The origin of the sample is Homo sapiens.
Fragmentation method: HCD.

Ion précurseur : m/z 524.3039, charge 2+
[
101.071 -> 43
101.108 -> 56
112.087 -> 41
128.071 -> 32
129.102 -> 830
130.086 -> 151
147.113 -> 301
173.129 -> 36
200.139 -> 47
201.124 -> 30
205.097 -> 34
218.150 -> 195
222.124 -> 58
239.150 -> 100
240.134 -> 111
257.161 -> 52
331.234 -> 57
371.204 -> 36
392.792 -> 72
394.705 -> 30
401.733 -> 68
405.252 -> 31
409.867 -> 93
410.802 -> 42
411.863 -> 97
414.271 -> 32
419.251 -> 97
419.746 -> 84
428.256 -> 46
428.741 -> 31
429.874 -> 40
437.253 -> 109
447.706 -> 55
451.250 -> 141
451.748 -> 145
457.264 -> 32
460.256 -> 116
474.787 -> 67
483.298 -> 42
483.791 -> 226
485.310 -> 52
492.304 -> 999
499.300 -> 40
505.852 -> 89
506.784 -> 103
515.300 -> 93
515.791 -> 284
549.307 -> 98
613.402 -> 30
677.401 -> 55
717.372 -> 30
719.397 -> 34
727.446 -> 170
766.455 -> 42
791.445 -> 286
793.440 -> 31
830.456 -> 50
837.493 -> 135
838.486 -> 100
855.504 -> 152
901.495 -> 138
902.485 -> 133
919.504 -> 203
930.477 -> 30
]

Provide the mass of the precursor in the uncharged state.
That works out to 1046.593 Da: (m/z − 1.00728) × 2.

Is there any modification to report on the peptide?
Modified: yes (oxidation on M6).

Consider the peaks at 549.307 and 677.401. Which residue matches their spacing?
Measured gap 128.094 versus residue mass 128.095: a match to lysine (K).

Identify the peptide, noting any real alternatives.
KQNKAM[Oxidation]LAK
Certainty: very high, 99%

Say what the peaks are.
101.071,immonium Q
101.108,a1+
129.102,y1-H2O+
130.086,y1-NH3+
147.113,y1+
200.139,y2-H2O+
201.124,y2-NH3+
218.150,y2+
239.150,b2-H2O+
240.134,b2-NH3+
257.161,b2+
331.234,y3+
371.204,b3+
414.271,y4-CH4SO+
428.256,y8-CH4SO++
451.250,b8++
451.748,b8++ isotope
460.256,y8++
485.310,y5-CH4SO+
492.304,parent-CH4SO++
499.300,b4+
515.300,parent-H2O++
515.791,parent-NH3++
549.307,y5+
613.402,y6-CH4SO+
677.401,y6+
717.372,b6+
727.446,y7-CH4SO+
766.455,b7-CH4SO+
791.445,y7+
830.456,b7+
837.493,b8-CH4SO+
855.504,y8-CH4SO+
901.495,b8+
902.485,y8-NH3+
919.504,y8+

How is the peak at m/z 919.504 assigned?
Ion y8+ is the peak at m/z 919.504: the last 8 residues (QNKAMLAK), charge 1+.

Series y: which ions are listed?
y1, y2, y3, y5, y6, y7 and y8.

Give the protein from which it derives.
Cell division cycle-associated protein 7 (CDCA7, Q9BWT1), residues 123 to 131.

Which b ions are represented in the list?
b2, b3, b4, b6, b7 and b8.